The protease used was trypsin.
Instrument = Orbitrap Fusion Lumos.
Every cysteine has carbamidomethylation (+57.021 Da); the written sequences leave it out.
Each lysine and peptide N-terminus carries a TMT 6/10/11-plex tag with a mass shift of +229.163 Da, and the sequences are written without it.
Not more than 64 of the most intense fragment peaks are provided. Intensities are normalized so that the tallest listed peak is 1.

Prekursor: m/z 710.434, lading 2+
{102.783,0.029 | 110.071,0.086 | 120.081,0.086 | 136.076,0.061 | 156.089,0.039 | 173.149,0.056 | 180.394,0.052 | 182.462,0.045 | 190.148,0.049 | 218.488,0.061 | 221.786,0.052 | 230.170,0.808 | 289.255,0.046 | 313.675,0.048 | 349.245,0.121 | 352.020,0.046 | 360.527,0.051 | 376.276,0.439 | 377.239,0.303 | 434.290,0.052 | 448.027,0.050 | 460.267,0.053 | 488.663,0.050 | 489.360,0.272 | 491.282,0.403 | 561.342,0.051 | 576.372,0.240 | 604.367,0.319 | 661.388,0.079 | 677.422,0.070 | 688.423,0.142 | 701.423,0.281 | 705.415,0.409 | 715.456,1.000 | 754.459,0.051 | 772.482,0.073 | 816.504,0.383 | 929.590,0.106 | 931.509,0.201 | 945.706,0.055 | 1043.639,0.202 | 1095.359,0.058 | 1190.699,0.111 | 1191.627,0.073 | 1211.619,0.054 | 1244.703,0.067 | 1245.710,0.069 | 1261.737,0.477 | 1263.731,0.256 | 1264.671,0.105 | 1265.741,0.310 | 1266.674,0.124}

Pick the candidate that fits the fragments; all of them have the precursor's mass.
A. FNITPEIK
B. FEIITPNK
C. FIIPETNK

A fits best. Matched b and y fragment ions: 11 for A, 4 for B and 3 for C.

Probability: 99%
Peak annotations: 715.456 is y4 | 230.170 is tag ion | 376.276 is y1 | 705.415 is b4 | 491.282 is b2 | 816.504 is y5 | 604.367 is b3 | 377.239 is b1 | 489.360 is y2 | 576.372 is a3 | 1043.639 is y7 | 931.509 is b6 | 349.245 is a1 | 929.590 is y6 | 120.081 is Imm-F | 677.422 is a4